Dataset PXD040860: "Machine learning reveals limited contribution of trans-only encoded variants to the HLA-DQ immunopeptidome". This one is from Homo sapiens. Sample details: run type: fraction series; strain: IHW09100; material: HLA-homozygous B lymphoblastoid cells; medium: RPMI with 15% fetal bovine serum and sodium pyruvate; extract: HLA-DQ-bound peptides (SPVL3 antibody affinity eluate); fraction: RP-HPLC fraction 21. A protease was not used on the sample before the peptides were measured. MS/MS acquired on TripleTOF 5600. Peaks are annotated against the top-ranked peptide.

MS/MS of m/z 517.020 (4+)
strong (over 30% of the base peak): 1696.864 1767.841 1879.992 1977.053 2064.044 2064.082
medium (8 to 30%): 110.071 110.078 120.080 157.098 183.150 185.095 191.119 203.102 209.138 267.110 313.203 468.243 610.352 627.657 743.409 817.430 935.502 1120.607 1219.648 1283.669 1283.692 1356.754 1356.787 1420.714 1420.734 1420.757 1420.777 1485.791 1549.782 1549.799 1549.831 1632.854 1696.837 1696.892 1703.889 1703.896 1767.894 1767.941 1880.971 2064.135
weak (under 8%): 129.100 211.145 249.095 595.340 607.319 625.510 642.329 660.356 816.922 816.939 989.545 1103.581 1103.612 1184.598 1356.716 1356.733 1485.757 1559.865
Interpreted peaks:
m/z 110.071: immonium H
m/z 120.080: immonium F
m/z 157.098: a2
m/z 185.095: b2
m/z 203.102: y2
m/z 313.203: internal RGV
m/z 468.243: y5
m/z 607.319: y6-NH3
m/z 610.352: y12-CH4SO^2
m/z 627.657: y17^3
m/z 642.329: y12^2
m/z 989.545: y18^2
m/z 1120.607: y11-CH4SO
m/z 1184.598: y11
m/z 1283.692: y12
m/z 1356.754: y13-CH4SO
m/z 1420.757: y13
m/z 1485.791: y14-CH4SO
m/z 1549.782: y14
m/z 1632.854: y15-CH4SO
m/z 1696.864: y15
m/z 1703.889: y16-CH4SO
m/z 1767.894: y16
m/z 1880.971: y17
Best candidate: SPLAFEHVM[Oxidation]TRGVRPPAPS
Estimated confidence: secure, 99%
Alternative assignments: nothing close
Precursor neutral mass: 2064.051 Da | Stretches of unproven order: M9-R14, P15-A17, P18-S19